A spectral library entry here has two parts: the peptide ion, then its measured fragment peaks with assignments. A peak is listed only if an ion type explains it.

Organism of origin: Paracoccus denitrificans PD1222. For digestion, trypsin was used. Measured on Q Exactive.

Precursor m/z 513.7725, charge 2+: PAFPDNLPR
86.097 23 imm L/I
112.087 2 imm R-NH3
120.081 21 imm F
141.102 46 a(2)
169.097 100 b(2)
175.119 6 y(1)
213.088 2 internal PD
255.145 4 y(2)-NH3
272.172 6 y(2)
316.167 12 b(3)
327.131 3 internal PDN
356.193 15 y(6)^2
429.727 6 y(7)^2
440.214 3 internal PDNL
499.299 19 y(4)
614.329 7 y(5)
711.379 62 y(6)
858.448 22 y(7)
929.484 14 y(8)
P(correct): 99%

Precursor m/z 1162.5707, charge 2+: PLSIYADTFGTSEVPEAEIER
175.119 16 y(1)
183.150 20 a(2)
201.123 4 internal LS
211.145 22 b(2)
280.166 28 b(3)-H2O
298.176 52 b(3)
350.138 3 internal YAD
383.266 21 a(4)
393.249 29 b(4)-H2O
411.261 16 b(4)
417.247 8 y(3)
546.326 9 a(5)
574.324 8 b(5)
617.324 13 y(5)
627.355 3 b(6)-H2O
645.360 7 b(6)
742.376 3 b(7)-H2O
760.389 14 b(7)
843.422 100 y(7)
942.491 19 y(8)
990.501 3 b(9)-H2O
1008.507 3 b(9)
1071.537 8 y(9)
1158.568 29 y(10)
1259.616 10 y(11)
1316.634 55 y(12)
1463.705 32 y(13)
1564.757 30 y(14)
1679.788 34 y(15)
1750.814 34 y(16)
1913.881 28 y(17)
2113.989 3 y(19)
P(correct): 99%

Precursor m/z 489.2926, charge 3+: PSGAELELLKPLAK
101.072 12 internal GA-CO
102.056 33 imm E
129.066 12 internal GA
129.103 86 y(1)-H2O
130.087 34 y(1)-NH3
145.061 10 internal SG
147.113 41 y(1)
157.097 41 a(2)
183.150 18 internal PL-CO
185.092 27 b(2)
201.125 10 y(2)-NH3
211.144 17 internal PL
216.098 20 internal SGA
218.150 23 y(2)
243.134 15 internal EL
258.108 16 internal GAE
282.181 21 internal PLA
313.150 15 b(4)
345.141 23 internal SGAE
410.277 20 y(4)-H2O
428.287 100 y(4)
442.194 35 b(5)
555.276 22 b(6)
556.381 40 y(5)
641.393 12 y(12)^2
669.468 35 y(6)
684.318 29 b(7)
684.908 30 y(13)^2
782.549 32 y(7)
797.400 11 b(8)
911.602 27 y(8)
1024.683 14 y(9)
P(correct): 99%